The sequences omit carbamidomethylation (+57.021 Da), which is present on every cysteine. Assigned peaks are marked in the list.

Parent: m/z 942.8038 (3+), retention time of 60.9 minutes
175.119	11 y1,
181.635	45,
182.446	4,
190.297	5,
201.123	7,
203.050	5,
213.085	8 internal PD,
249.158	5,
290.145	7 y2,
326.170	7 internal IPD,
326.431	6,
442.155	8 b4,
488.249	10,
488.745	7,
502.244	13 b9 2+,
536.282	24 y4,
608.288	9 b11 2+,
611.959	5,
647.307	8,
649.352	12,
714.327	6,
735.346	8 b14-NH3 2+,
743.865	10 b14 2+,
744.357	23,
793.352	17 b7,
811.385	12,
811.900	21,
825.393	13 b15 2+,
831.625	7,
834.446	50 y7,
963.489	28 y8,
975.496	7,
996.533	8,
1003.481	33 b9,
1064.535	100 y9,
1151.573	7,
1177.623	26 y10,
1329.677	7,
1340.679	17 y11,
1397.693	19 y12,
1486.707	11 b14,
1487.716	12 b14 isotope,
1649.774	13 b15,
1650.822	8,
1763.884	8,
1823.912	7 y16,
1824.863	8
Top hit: PNDDITHPIPDLTGYITEGQIFVDR
Confidence in the match: 99%
Mods: none
Molecular formula: C126H192N32O42
Theoretical neutral mass: 2825.3872 Da
Bonds covered: 13 of 24
Cleavage: one end was not made by the enzyme
Order not fixed by the main ion series: P1-D4, I5-H7, P8-I9, P10-D11, L12-T13, G19-I21, F22-V23

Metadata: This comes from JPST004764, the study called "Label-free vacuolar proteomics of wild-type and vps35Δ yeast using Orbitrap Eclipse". Biological source: Saccharomyces cerevisiae. Conditions of this sample: strain: BY4741; material: isolated vacuoles; genotype: wild type; time: stationary phase. Digested with trypsin. The spectra come from Orbitrap Eclipse, and fragmentation was by HCD.